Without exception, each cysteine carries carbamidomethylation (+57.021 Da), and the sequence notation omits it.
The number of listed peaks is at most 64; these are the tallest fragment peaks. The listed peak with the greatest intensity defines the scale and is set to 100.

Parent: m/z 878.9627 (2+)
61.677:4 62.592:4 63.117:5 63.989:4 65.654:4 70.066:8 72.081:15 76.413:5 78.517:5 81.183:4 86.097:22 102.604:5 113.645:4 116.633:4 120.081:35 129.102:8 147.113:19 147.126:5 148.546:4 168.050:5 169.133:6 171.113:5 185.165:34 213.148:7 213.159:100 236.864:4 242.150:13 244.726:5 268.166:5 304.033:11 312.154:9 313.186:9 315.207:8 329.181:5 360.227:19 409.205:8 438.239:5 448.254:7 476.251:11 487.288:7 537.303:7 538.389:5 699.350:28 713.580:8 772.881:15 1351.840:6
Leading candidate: LVFPVDYVTADKFDK
Match probability: 0.90
Molecular formula: C84H125N17O24 | Calculated mass: 1755.9083 Da | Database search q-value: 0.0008 | Protein match: Phosphoglycerate kinase (CNAG_03358, J9VQN8) | Order taken from the database: L1-V2, P4-D11, F13-D14
Ions assigned:
70.066	P immonium
72.081	V immonium
86.097	L/I immonium
120.081	F immonium
129.102	y1-H2O+
147.113	y1+
185.165	a2+
213.159	b2+
312.154	internal PVD
360.227	b3+
409.205	y3+
537.303	y4+
699.350	y12++
772.881	y13++

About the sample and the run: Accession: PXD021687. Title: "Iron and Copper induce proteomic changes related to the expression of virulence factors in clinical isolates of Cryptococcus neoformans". Sample origin: Cryptococcus neoformans VNI. Recorded for this sample: strain: clinical isolate 2807 (VNI); material: cytoplasmic protein extract of yeast cells; medium: minimal medium. For digestion, trypsin was used. Spectrometer: Q Exactive HF.